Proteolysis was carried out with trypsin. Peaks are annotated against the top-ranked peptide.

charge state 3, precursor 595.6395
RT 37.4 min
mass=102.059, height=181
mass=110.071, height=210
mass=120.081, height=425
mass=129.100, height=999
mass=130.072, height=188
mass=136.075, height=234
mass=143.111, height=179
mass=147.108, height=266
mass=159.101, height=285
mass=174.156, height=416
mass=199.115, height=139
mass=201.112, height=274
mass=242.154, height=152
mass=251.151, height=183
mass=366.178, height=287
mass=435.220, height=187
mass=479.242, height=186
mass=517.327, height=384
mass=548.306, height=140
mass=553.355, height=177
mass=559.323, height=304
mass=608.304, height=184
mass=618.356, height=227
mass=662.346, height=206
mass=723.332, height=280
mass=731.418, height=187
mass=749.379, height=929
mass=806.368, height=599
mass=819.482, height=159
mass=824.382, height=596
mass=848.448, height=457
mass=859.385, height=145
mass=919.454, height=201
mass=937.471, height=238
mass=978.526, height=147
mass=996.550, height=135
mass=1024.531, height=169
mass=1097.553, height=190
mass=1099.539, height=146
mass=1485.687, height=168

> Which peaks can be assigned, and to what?
110.071 H immonium, 251.151 b_2, 366.178 b_3, 435.220 y_4, 548.306 y_5, 608.304 b_5, 662.346 y_6, 723.332 b_6, 749.379 y_7, 806.368 b_7-H2O, 824.382 b_7, 848.448 y_8, 919.454 b_8-H2O, 937.471 b_8

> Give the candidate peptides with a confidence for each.
IHDIEDTLVSNLNSSK - firm

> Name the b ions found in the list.
b2, b3, b5, b6, b7 and b8.

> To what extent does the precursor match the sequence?
Error +0.8 ppm vs. calculated m/z 595.6390.